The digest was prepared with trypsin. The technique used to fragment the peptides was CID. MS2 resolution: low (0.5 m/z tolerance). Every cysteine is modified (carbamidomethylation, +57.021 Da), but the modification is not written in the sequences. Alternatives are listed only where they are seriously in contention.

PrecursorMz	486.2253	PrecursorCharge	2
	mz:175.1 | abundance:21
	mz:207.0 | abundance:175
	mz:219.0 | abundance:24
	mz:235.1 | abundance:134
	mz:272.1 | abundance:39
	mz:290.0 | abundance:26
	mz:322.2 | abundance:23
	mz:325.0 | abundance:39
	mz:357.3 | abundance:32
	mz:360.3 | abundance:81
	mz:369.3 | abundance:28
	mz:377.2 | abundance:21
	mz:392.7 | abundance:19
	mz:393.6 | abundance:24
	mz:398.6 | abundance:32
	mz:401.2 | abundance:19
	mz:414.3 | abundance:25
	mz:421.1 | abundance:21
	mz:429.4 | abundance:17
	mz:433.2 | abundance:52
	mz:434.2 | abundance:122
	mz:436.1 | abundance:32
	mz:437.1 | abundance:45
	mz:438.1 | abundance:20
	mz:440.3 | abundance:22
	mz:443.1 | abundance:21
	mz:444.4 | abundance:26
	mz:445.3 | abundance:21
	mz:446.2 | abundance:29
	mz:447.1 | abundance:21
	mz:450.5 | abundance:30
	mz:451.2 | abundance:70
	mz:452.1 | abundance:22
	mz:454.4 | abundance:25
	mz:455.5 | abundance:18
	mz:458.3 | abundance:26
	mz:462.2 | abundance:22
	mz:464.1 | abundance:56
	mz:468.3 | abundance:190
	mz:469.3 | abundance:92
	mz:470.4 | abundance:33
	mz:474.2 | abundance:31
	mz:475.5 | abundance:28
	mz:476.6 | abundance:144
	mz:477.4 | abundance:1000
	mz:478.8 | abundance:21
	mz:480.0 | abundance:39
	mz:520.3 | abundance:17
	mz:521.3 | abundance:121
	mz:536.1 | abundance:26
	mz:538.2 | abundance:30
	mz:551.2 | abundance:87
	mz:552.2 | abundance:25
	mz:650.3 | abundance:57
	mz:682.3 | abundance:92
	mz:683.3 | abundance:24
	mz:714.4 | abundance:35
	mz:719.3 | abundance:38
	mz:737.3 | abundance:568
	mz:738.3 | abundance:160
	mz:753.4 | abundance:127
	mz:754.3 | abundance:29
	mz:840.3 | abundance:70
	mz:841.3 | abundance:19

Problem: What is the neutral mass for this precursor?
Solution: From (m/z − 1.00728) × 2 we get 970.436 Da.

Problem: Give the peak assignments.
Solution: 175.1 [y1], 377.2 [y3], 434.2 [y4], 521.3 [y5], 650.3 [y6], 737.3 [y7], 235.1 [b2], 322.2 [b3], 451.2 [b4], 538.2 [b5], 719.3 [y7-H2O], 433.2 [b4-H2O], 207.0 [a2], 360.3 [y3-NH3 or y7-H2O++], 477.4 [parent-H2O++], 452.1 [b4 iso1], 738.3 [y7 iso1]

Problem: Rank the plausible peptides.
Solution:
* SFSESGTTR (confidence 99%)